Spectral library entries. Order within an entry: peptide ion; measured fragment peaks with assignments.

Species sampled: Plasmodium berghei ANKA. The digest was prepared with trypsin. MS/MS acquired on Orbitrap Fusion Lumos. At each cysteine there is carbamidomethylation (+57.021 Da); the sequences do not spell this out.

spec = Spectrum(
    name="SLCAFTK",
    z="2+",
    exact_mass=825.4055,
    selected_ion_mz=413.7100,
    ms2=[(102.05,3),(103.04,2),(103.12,2),(109.38,2),(110.07,6),(119.05,2),(120.08,11,"imm F"),(126.19,2),(128.11,3),(129.10,19,"y1-H2O"),(130.09,11,"y1-NH3"),(130.68,2),(133.04,2),(133.04,13,"imm C(cam)"),(136.08,39),(138.50,2),(141.07,2),(147.04,2),(147.11,24,"y1"),(155.01,2),(173.13,100,"a2"),(178.21,4),(181.10,5),(183.91,2),(201.12,8,"b2"),(204.06,2),(204.08,9,"CA-CO internal"),(215.14,2),(216.04,2),(230.15,6,"y2-H2O"),(232.08,14,"CA internal"),(237.48,2),(243.13,3),(245.83,2),(248.15,2),(248.16,13,"y2"),(249.12,3,"FT internal"),(260.20,7),(282.39,2),(290.08,7),(324.10,2),(379.15,18,"CAF internal"),(395.23,12,"y3"),(396.20,3),(400.20,4),(403.17,8),(406.20,3),(453.15,3),(466.27,16,"y4"),(513.28,4),(563.74,3),(608.29,5,"y5-H2O"),(626.30,40,"y5"),(626.36,3),(633.81,2),(645.33,3),(662.36,12),(699.37,3),(823.80,2)]
)
Confidence in the match: 99%

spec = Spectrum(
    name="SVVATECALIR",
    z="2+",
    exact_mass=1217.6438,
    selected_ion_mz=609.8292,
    ms2=[(111.68,5),(126.90,4),(133.36,4),(140.17,5),(149.05,5),(152.13,5),(159.11,43,"a2"),(171.11,9,"VA internal"),(175.12,7,"y1"),(178.23,32),(178.93,5),(187.11,43,"b2"),(188.82,6),(221.09,7),(227.29,6),(239.10,18),(240.83,6),(249.14,6),(285.01,10),(286.18,30,"b3"),(299.06,23),(355.07,100),(415.04,9),(419.00,11),(422.68,7),(458.24,6,"y8-H2O++"),(458.74,7,"y8-H2O++ M+1"),(477.96,6),(497.76,6),(562.04,7),(632.36,25,"y5"),(704.36,10),(761.40,11,"y6"),(862.45,54,"y7"),(915.47,8,"y8-H2O"),(933.48,58,"y8"),(1002.42,7),(1032.56,35,"y9"),(1170.60,7)]
)
Confidence in the match: 99%

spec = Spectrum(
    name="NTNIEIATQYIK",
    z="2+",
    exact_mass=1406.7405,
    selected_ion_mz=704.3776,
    ms2=[(129.07,3),(129.10,4,"y1-H2O"),(130.09,4,"y1-NH3"),(143.08,9),(147.11,14,"y1"),(170.09,3),(171.08,14),(178.23,6),(188.10,26,"a2"),(198.09,12,"b2-H2O"),(199.07,8,"b2-NH3"),(200.14,15,"NI-CO internal"),(216.10,100,"b2"),(226.08,3),(228.14,9,"NI internal"),(230.11,6,"TQ internal"),(243.13,5,"IE internal"),(249.16,2),(260.20,7,"y2"),(269.09,6),(283.14,4,"ATQ-H2O internal"),(292.13,4,"QY internal"),(301.15,5,"ATQ internal"),(302.15,4,"a3"),(311.17,3),(312.13,7,"b3-H2O"),(313.12,6,"b3-NH3"),(330.14,23,"b3"),(340.15,3),(357.18,10,"NIE internal"),(367.05,3),(379.97,3),(393.18,7,"TQY internal"),(397.21,3),(398.21,5),(415.23,5,"a4"),(423.26,17,"y3"),(425.22,3,"b4-H2O"),(426.20,5,"b4-NH3"),(443.23,13,"b4"),(464.22,9,"ATQY internal"),(533.31,3,"y4-H2O"),(534.29,5,"y4-NH3"),(551.32,9,"y4"),(555.24,5,"b5-NH3"),(559.29,3),(572.27,5,"b5"),(577.30,11),(652.37,24,"y5"),(688.33,7),(706.35,7),(723.33,3),(723.41,50,"y6"),(801.41,3),(819.43,4),(836.49,50,"y7"),(947.52,13,"y8-H2O"),(965.53,89,"y8"),(975.52,8),(1078.62,32,"y9"),(1088.60,5),(1175.63,5,"y10-NH3"),(1192.66,33,"y10"),(1304.68,6)]
)
Confidence in the match: 99%